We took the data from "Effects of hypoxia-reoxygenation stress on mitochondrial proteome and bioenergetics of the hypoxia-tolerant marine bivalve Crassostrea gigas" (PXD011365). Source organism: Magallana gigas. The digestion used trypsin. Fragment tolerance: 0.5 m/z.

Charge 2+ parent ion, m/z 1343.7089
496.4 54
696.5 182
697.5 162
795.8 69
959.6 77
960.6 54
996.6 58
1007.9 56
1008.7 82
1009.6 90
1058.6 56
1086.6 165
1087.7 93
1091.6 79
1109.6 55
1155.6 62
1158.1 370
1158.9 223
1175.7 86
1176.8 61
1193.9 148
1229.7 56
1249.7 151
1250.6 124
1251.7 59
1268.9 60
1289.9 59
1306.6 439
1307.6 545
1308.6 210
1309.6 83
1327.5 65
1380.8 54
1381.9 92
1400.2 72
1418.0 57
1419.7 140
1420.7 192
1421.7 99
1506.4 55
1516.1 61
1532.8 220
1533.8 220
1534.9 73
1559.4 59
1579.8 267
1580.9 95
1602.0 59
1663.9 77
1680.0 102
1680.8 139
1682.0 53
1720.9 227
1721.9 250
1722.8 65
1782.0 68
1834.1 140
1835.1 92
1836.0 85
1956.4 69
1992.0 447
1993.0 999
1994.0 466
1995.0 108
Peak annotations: 496.4: y4, 696.5: b7, 1086.6: y9, 1087.7: y9 iso1, 1158.1: y20++, 1249.7: y10, 1250.6: y10 iso1, 1306.6: y11, 1380.8: b13, 1419.7: y12, 1532.8: y13, 1533.8: y13 iso1, 1680.0: y14
Sequence: AMVAPLLPLTFILGYQYDLAYGEK - 90%
PTMs: none
Chemical formula: C129H196N26O34S
Theoretical neutral mass: 2685.4128 Da
Matched intensity: 25%
Backbone bonds with an ion: 9 of 23
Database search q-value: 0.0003
Order taken from the database: A1-A4, P5-L7, P8-T10, Q16-A20, Y21-K24